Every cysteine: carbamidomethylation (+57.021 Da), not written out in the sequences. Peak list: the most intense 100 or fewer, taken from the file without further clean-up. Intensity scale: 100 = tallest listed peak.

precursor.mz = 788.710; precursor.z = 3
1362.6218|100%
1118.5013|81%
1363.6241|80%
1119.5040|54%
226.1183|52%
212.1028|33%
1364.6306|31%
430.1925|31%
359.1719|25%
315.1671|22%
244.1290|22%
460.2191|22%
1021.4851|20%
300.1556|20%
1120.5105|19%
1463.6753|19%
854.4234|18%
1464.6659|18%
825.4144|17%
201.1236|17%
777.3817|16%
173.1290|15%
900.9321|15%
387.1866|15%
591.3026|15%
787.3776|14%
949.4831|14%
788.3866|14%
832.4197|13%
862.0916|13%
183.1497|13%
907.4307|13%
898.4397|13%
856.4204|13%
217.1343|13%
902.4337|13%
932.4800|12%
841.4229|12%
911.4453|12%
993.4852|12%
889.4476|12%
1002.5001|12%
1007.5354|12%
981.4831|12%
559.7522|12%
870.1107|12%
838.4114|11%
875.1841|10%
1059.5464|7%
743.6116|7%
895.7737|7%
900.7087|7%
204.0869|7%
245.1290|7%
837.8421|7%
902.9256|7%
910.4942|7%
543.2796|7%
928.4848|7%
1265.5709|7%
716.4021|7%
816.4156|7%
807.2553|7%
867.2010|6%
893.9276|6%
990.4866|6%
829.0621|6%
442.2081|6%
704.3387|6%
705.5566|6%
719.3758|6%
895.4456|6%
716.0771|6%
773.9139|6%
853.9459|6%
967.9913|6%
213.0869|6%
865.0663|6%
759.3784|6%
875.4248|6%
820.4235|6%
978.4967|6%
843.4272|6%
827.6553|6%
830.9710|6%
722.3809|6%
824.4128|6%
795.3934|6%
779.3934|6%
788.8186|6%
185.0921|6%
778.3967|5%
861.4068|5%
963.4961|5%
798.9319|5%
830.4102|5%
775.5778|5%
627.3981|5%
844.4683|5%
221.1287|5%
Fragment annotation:
| m/z | ion |
|---|---|
| 591.3026 | y5 |
| 777.3817 | y6 |
| 1118.5013 | y9 |
| 559.7522 | y9(2+) |
| 1265.5709 | y10 |
| 1362.6218 | y11 |
| 1463.6753 | y12 |
| 244.1290 | b2 |
| 315.1671 | b3 |
| 430.1925 | b4 |
| 543.2796 | b5 |
| 1002.5001 | b9 |
| 759.3784 | y6-18 |
| 226.1183 | b2-18 |
| 300.1556 | int. LAD |
| 359.1719 | int. PNF |
| 460.2191 | int. PNFT |
| 704.3387 | int. PNFTPF |
| 1119.5040 | y9 iso1 |
| 1120.5105 | y9 iso2 |
| 1363.6241 | y11 iso1 |
| 1364.6306 | y11 iso2 |
What it could be:
- (carb)-SLADLPNFTPFPDEWTVEDK [99%]
Modifications: carbamylation on the N-terminus; Matched intensity: 48%; Cleavages seen: 10 of 19; Order taken from the database: S1-L2, P6-F8, P12-E14, T16-K20

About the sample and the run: organism=Homo sapiens. Sample conditions: strain: U2OS; treatment: hydroxyurea; time: 24 h; extract: His10-SUMO-2 conjugate purification (denaturing). Enzyme: trypsin. Fragmentation technique: HCD.